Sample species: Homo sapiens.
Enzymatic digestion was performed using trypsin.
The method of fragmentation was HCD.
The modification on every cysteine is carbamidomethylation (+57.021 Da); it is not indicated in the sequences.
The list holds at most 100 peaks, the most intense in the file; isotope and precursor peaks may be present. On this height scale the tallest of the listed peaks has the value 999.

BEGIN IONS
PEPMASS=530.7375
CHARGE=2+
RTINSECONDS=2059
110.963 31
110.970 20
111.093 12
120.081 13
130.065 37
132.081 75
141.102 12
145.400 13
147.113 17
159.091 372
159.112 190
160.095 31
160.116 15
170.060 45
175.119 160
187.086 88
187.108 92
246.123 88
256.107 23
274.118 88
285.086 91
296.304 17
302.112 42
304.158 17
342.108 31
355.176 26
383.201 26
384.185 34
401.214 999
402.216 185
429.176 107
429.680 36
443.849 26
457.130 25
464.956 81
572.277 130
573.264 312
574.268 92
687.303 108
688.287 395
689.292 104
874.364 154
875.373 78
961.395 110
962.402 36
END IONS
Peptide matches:
1. VSWDGN(+0.98)PER (99%)
Calculated mass: 1059.4621 Da; Bond coverage: 7 of 8; From protein: Myelin protein zero-like protein 2 (MPZL2, O60487); Taxon: Homo sapiens; Residues the ladder does not order: G5-N6
Peak identities:
| m/z | ion |
|---|---|
| 175.119 | y1 |
| 304.158 | y2 |
| 401.214 | y3 |
| 573.264 | y5 |
| 688.287 | y6 |
| 874.364 | y7 |
| 961.395 | y8 |
| 187.108 | b2 |
| 383.201 | y3-H2O |
| 384.185 | y3-NH3 |
| 429.176 | y7-NH3++ |
| 355.176 | b3-H2O |
| 159.112 | a2 |
| 246.123 | internal-SW-CO |
| 256.107 | internal-SW-H2O |
| 274.118 | internal-SW |
| 302.112 | internal-WD |
| 159.091 | immonium W |
| 160.095 | immonium W isotope |
| 160.116 | a2 isotope |
| 402.216 | y3 isotope |
| 429.680 | y7-NH3++ isotope |
| 574.268 | y5 isotope |
| 689.292 | y6 isotope |
| 875.373 | y7 isotope |
| 962.402 | y8 isotope |